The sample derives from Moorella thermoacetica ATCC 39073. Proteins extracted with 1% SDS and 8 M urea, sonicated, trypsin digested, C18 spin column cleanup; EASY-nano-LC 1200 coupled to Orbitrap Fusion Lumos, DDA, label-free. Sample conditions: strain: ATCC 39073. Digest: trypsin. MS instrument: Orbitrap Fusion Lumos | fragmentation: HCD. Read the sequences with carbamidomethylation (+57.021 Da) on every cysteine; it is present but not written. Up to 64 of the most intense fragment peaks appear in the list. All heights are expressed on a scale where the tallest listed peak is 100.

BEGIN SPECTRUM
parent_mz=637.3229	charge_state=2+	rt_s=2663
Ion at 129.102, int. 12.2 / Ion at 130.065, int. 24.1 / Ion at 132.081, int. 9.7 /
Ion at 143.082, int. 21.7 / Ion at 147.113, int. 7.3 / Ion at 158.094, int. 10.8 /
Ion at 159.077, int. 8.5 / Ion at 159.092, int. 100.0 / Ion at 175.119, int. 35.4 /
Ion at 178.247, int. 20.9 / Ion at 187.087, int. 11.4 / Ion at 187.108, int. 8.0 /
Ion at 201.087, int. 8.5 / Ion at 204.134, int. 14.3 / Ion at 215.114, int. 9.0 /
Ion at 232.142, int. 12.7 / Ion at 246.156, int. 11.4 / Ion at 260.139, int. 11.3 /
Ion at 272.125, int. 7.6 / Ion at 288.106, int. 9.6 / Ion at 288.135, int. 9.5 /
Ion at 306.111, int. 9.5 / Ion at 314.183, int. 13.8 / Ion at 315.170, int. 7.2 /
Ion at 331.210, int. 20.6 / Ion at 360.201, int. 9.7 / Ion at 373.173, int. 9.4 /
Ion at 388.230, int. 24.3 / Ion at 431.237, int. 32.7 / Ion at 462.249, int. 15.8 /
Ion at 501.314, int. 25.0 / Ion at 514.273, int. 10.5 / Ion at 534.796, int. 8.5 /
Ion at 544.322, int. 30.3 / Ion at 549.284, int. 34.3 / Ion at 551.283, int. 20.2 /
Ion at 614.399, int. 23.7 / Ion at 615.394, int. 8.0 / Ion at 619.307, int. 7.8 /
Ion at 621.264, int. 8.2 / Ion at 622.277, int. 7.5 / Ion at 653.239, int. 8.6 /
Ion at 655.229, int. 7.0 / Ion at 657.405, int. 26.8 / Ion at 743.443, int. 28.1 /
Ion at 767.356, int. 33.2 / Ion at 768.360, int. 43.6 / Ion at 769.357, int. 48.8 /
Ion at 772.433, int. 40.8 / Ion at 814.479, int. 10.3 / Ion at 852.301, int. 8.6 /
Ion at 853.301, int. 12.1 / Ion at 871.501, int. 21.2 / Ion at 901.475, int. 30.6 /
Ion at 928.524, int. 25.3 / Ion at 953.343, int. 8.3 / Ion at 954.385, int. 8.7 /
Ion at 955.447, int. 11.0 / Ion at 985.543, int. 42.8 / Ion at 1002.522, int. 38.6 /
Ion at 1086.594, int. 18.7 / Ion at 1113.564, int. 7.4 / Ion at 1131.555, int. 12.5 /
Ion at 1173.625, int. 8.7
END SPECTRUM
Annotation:
m/z 143.08: b2
m/z 158.09: y1-NH3
m/z 175.12: y1
m/z 246.16: y2
m/z 272.13: b3
m/z 360.20: y3
m/z 373.17: b4
m/z 431.24: y4
m/z 544.32: y5
m/z 657.41: y6
m/z 772.43: y7
m/z 901.48: y8
m/z 1002.52: y9
m/z 1113.56: y10-H2O
Call: AAETEDLLANAR
Certainty: 99%
PTMs: none
Chemical formula: C52H88N16O21
Explained intensity: 26%
Protein match: Coenzyme A biosynthesis bifunctional protein CoaBC (coaBC, Q2RK29)
Residues: 324-335
Peptide ends: one end was not made by the enzyme
Order taken from the database: none